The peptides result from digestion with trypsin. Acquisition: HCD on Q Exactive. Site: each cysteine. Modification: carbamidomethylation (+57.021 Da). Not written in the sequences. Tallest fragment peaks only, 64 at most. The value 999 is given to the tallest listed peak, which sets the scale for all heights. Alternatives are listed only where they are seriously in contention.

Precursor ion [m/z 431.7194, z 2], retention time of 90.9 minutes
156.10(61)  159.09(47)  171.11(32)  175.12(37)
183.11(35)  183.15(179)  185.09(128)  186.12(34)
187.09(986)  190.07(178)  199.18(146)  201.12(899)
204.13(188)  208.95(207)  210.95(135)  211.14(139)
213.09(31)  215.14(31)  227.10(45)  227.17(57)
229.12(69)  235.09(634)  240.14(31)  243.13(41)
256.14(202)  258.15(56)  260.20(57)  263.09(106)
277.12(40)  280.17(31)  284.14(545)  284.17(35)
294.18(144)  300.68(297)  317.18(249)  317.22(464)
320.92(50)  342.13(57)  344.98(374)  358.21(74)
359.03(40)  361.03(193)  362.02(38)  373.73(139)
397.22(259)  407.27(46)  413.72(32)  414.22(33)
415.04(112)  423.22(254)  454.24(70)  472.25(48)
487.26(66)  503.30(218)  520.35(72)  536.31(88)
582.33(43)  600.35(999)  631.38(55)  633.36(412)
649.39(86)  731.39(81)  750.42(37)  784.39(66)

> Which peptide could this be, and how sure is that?
MMPWLGK (high, 99%)

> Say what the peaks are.
159.09 -> imm W, 186.12 -> y2-H2O, 204.13 -> y2, 235.09 -> a2, 263.09 -> b2, 300.68 -> y5++, 317.22 -> y3, 342.13 -> b3-H2O, 397.22 -> int. PWL, 454.24 -> int. PWLG, 503.30 -> y4, 600.35 -> y5, 731.39 -> y6

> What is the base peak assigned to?
m/z 600.35 is identified as y5, representing the last 5 residues (PWLGK), charge 1+.

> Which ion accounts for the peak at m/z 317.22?
Peak at m/z 317.22, assigned y3: the last 3 residues (LGK), charge 1+.